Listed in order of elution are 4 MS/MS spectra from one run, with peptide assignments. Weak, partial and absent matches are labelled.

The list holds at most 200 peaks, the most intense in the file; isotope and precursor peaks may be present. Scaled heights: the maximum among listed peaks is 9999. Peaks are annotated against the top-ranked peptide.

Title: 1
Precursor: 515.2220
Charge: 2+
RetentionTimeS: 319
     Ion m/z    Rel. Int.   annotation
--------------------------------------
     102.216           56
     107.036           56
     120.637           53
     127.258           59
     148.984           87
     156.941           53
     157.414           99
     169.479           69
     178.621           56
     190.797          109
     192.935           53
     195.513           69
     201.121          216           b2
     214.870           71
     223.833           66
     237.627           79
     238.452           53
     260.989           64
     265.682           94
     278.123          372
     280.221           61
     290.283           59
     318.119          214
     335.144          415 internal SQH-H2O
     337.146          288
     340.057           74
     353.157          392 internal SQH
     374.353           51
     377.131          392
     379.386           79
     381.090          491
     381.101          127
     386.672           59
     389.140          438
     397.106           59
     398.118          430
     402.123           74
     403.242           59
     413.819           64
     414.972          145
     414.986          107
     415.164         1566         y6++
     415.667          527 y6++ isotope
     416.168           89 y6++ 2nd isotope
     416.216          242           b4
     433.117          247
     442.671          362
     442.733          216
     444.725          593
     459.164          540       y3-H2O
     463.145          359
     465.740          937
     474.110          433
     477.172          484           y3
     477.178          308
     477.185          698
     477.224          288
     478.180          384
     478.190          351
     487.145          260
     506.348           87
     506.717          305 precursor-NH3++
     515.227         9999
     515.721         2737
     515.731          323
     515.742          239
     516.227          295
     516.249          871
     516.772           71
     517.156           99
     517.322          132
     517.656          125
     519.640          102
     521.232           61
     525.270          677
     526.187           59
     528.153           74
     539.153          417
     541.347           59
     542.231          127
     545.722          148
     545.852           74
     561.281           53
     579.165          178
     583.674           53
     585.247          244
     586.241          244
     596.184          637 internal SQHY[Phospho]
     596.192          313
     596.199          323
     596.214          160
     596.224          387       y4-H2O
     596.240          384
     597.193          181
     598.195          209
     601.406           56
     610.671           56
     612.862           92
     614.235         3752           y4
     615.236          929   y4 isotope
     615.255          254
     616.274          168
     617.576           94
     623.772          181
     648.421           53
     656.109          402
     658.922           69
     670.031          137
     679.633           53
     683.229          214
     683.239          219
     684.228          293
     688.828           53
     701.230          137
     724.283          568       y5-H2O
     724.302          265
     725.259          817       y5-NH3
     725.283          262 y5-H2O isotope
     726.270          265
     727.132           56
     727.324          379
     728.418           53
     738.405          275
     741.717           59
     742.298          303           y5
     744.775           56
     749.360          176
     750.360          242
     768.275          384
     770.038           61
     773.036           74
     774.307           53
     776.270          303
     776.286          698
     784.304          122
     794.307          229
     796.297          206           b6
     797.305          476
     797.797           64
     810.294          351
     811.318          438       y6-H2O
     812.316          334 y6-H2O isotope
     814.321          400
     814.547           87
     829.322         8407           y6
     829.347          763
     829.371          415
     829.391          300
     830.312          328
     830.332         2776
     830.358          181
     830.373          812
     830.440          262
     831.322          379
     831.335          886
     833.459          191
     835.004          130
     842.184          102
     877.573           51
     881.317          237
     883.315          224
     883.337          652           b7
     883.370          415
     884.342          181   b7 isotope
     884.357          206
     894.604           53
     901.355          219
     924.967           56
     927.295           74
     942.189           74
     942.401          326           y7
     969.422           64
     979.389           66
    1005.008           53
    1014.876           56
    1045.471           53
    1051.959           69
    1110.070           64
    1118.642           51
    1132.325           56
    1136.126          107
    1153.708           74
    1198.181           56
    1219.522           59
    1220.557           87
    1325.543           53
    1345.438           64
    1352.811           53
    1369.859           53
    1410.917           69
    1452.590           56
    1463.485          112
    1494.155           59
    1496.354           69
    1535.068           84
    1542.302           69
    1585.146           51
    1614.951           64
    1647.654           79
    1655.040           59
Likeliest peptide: SISQHY[Phospho]SK (99%)
Monoisotopic mass: 1028.4328 Da
Precursor mass error: -3.3 ppm
Matched intensity: 32%
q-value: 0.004
Protein: RNA polymerase II-associated factor 1 homolog (PAF1, Q8N7H5)
Residues: 189-196
Measured neutral mass: 1028.429 Da
Order not fixed by the main ion series: none

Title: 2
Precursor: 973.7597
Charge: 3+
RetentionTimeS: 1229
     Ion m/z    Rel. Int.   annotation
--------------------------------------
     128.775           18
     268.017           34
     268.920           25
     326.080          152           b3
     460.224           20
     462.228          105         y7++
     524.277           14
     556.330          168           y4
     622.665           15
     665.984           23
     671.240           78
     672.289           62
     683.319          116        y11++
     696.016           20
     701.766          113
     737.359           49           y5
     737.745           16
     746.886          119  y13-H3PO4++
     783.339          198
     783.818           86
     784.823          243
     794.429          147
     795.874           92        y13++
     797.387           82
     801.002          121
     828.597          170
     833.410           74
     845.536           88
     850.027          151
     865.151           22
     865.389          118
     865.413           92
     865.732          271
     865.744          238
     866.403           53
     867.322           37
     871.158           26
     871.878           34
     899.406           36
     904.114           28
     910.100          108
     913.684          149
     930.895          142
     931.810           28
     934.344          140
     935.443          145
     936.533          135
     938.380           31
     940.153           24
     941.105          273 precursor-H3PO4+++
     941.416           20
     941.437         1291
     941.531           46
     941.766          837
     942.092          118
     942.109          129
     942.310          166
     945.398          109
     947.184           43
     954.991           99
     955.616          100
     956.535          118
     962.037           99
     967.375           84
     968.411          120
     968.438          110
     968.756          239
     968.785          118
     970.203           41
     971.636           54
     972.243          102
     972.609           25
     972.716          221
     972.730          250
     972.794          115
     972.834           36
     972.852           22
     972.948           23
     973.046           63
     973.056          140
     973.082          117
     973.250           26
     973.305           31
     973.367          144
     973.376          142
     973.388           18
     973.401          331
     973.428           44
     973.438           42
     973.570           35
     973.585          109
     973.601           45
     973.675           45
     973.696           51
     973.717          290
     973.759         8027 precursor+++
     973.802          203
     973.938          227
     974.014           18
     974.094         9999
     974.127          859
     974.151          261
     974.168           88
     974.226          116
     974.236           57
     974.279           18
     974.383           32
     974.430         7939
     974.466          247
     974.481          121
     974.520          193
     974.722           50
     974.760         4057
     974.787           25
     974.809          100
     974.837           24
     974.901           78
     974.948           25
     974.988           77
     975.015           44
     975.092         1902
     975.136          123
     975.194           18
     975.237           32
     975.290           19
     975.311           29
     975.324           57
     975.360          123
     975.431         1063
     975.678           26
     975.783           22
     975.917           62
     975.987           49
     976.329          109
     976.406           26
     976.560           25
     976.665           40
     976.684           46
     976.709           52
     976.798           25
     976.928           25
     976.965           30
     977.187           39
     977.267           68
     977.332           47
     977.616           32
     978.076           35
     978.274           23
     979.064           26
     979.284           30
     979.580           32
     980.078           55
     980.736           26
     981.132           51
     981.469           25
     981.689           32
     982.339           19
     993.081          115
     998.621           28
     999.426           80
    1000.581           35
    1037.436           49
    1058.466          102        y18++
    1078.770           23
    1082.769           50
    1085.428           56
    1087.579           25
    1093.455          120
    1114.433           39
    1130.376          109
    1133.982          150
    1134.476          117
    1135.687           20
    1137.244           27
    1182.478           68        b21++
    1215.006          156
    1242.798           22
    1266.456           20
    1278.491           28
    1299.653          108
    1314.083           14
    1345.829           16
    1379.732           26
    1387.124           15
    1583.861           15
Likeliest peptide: S[Phospho]GTPPRQGSITS[Phospho]PQANEQSVT[Phospho]PQRR (25%); else SGT[Phospho]PPRQGSITS[Phospho]PQANEQSVT[Phospho]PQRR (20%); else S[Phospho]GTPPRQGSITS[Phospho]PQANEQS[Phospho]VTPQRR (10%); else SGT[Phospho]PPRQGSITS[Phospho]PQANEQS[Phospho]VTPQRR (10%)
Measured neutral mass: 2918.257 Da

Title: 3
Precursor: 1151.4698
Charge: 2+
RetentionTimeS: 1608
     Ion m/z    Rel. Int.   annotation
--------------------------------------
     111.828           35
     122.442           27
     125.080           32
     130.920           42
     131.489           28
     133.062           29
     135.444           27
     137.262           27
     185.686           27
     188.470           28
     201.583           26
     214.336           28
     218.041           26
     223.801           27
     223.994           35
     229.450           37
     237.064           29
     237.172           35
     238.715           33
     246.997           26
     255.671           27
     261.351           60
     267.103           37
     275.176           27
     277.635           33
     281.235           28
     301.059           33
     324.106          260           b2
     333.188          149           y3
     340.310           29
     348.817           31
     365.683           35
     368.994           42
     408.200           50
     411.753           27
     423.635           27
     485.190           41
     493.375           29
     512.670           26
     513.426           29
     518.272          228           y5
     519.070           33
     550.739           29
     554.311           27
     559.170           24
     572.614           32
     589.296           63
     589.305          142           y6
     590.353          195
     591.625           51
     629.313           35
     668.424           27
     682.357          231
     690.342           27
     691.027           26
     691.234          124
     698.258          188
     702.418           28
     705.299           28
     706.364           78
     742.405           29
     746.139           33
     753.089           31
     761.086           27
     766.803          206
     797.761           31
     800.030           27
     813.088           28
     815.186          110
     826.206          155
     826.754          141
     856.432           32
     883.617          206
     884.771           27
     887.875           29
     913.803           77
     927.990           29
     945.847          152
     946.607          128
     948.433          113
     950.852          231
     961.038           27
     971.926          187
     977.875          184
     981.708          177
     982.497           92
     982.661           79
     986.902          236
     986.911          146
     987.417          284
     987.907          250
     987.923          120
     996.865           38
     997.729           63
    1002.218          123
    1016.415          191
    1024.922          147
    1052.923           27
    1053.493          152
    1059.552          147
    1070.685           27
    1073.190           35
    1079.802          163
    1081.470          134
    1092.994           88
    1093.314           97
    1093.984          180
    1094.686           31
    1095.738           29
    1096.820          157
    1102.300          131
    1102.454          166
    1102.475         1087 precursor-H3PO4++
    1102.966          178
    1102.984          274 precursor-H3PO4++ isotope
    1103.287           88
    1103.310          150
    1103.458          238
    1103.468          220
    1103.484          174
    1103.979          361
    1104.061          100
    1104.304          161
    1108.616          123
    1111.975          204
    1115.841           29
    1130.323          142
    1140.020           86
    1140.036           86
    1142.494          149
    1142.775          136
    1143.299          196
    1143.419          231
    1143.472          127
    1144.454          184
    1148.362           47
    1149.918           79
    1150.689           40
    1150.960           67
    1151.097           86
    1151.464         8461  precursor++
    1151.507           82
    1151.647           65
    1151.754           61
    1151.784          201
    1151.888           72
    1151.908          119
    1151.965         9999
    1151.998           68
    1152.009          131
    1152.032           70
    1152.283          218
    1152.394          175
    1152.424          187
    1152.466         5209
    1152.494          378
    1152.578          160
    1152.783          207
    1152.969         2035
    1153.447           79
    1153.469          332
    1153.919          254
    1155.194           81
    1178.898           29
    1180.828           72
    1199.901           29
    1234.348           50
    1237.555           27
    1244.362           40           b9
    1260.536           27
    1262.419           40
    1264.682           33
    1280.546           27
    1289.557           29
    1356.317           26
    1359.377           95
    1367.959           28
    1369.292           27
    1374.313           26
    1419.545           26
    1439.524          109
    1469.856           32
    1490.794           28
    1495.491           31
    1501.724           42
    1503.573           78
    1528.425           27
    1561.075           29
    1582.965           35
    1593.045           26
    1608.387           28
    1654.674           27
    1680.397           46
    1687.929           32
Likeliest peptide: S[Phospho]RTS[Phospho]VQT[Phospho]EDDQLIAGQSAR (35%); else S[Phospho]RT[Phospho]SVQT[Phospho]EDDQLIAGQSAR (15%); else S[Phospho]RT[Phospho]S[Phospho]VQTEDDQLIAGQSAR (15%)
Measured neutral mass: 2300.925 Da

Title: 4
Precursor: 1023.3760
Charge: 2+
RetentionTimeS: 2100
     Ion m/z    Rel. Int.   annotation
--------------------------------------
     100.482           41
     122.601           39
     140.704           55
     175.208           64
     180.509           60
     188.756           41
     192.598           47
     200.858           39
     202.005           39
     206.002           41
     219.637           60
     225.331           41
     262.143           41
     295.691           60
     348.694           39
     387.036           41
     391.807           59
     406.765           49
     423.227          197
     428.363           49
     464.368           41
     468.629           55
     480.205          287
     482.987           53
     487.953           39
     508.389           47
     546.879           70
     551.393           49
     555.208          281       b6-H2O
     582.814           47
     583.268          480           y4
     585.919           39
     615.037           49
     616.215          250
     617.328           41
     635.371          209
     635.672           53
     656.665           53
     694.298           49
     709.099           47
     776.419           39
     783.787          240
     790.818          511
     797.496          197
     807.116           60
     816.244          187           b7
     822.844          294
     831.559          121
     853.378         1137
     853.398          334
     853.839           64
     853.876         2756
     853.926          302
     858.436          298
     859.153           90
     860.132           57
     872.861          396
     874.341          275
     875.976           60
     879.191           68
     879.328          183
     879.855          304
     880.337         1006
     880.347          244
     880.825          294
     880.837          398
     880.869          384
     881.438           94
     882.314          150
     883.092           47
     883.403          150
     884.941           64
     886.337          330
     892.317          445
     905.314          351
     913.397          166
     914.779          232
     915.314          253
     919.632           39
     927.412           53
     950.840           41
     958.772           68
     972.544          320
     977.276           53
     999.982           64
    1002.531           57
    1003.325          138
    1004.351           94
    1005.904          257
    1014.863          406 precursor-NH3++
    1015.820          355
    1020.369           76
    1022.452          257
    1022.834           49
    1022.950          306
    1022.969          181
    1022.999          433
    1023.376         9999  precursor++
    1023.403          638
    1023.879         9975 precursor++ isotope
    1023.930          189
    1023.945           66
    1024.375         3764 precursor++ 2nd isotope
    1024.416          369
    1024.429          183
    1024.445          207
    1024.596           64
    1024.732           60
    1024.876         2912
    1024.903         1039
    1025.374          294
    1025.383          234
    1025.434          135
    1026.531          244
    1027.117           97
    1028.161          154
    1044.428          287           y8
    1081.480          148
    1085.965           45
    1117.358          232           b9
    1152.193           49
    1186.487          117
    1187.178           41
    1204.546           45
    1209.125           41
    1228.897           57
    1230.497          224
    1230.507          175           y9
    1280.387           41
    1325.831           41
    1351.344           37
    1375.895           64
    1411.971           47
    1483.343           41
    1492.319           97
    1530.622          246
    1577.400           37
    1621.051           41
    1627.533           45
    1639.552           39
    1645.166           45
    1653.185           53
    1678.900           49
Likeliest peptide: PSSDEGY[Phospho]WDC[Carbamidomethyl]SVC[Carbamidomethyl]TFR (60%)
Measured neutral mass: 2044.737 Da

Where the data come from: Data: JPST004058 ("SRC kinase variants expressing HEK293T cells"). In terms of species, the sample is from Homo sapiens. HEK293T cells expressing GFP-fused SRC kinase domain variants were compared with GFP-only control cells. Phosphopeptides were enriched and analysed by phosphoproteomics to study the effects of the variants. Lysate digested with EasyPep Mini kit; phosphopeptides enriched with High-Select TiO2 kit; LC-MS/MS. Sample details: strain: HEK293T; material: cell lysate; extract: TiO2 phosphopeptide enrichment. Cleaved with trypsin.